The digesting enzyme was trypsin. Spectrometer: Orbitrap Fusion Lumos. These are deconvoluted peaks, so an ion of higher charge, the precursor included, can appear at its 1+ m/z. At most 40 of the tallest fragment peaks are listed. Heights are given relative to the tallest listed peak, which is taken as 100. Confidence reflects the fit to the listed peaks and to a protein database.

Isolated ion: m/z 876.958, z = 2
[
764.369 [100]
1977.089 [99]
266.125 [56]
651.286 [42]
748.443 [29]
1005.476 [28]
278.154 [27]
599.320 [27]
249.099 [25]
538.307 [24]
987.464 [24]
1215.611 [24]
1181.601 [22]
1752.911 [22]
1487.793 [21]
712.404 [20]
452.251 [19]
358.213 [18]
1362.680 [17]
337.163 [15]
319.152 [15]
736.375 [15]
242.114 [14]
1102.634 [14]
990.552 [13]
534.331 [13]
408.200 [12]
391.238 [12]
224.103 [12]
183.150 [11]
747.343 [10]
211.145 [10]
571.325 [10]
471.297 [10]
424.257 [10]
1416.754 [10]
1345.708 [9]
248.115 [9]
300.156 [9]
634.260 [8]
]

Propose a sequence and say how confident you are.
1) HQAANEIPGSPIFIMK - almost certain

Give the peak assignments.
internal-IP-CO at 183.150; internal-IP at 211.145; internal-PGS-H2O at 224.103; internal-PGS at 242.114; b2-H2O+ at 248.115; b2-NH3+ at 249.099; b2+ at 266.125; y2+ at 278.154; b3-H2O+ at 319.152; b3+ at 337.163; internal-PIF at 358.213; y3+ at 391.238; b4+ at 408.200; internal-PGSPI at 452.251; internal-PIFI at 471.297; y4+ at 538.307; internal-PGSPIF at 599.320; b6-NH3+ at 634.260; b6+ at 651.286; a7+ at 736.375; b7-NH3+ at 747.343; y6+ at 748.443; b7+ at 764.369; b10-H2O+ at 987.464; b10+ at 1005.476; y10+ at 1102.634; b12+ at 1215.611; y12+ at 1345.708; b13+ at 1362.680; y13+ at 1416.754; y14+ at 1487.793; parent+ at 1752.911